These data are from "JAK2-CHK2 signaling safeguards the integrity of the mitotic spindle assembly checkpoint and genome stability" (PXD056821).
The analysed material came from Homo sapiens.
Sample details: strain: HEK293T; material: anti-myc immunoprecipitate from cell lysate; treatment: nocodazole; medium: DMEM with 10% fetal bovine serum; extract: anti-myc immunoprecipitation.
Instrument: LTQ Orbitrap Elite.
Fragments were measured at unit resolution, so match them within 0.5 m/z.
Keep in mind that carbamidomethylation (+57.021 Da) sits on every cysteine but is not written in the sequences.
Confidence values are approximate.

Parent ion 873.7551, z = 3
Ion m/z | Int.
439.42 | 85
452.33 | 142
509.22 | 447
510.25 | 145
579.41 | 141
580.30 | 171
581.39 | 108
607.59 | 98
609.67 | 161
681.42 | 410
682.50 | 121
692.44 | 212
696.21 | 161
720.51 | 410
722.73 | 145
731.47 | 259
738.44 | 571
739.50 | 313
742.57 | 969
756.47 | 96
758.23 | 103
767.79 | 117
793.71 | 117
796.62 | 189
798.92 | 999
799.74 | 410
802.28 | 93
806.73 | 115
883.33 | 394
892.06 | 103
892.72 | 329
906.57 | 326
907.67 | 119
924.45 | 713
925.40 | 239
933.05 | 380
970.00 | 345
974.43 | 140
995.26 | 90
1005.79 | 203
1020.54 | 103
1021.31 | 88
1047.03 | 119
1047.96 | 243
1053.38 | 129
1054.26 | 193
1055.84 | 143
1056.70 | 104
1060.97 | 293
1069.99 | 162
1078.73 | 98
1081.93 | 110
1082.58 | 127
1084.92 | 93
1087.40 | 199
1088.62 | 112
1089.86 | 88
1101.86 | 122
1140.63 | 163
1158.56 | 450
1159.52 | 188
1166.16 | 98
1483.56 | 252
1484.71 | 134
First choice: TLCGT(+79.97)PTYLAPEVLVSVGTAGYNR (65%) or T(+79.97)LCGTPTYLAPEVLVSVGTAGYNR (10%) or TLCGTPT(+79.97)YLAPEVLVSVGTAGYNR (10%)
Source protein: Serine/threonine-protein kinase Chk2 (CHEK2, O96017)
Species: Homo sapiens
Precursor neutral mass: 2618.243 Da
Fragment annotation (first sequence): y3 (452.33) | y4 (509.22) | y4 M+1 (510.25) | y5 (580.30) | y6 (681.42) | y6 M+1 (682.50) | y14²⁺ (731.47) | y7 (738.44) | y7 M+1 (739.50) | b13²⁺ (742.57) | b14²⁺ (798.92) | b16²⁺ (892.06) | y9 (924.45) | y9 M+1 (925.40) | b18²⁺ (970.00) | b8 (974.43) | b19²⁺ (1020.54) | b20-H2O²⁺ (1047.03) | b9 (1087.40) | b10 (1158.56) | b10 M+1 (1159.52) | b22²⁺ (1166.16) | b13 (1483.56) | b13 M+1 (1484.71)